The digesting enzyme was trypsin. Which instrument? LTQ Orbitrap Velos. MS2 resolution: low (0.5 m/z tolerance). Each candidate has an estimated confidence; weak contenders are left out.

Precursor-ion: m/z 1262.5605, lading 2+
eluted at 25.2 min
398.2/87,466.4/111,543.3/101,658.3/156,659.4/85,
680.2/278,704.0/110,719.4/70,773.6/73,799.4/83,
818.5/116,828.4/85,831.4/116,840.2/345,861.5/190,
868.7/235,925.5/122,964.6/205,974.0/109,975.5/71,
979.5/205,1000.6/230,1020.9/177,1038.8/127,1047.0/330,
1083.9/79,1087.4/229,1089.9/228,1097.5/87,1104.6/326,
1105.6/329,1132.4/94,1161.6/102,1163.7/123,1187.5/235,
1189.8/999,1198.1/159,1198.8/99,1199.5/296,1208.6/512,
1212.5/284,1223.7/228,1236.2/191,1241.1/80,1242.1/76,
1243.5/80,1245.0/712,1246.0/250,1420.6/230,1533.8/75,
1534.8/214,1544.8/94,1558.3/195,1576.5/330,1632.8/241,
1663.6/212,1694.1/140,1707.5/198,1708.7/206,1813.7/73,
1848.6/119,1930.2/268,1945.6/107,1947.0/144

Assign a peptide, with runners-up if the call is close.
TC(cam)VADENAENC(cam)DKSIHTLFGDK
Probability correct: 99%
Not ruled out: nothing close

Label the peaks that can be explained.
y4	466.4
y6	680.2
y12	1420.6
y13	1534.8
y14	1663.6
y16	1848.6
y18++	1047.0
b8	861.5
b10	1104.6
b15	1707.5
b17	1945.6
b21++	1189.8
y7-H2O	799.4
y11-NH3	1243.5
b6-H2O	658.3
b10-NH3	1087.4
b14-H2O	1576.5
b6-H2O isotope	659.4

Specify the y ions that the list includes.
y4, y6, y12, y13, y14, y16 and y18.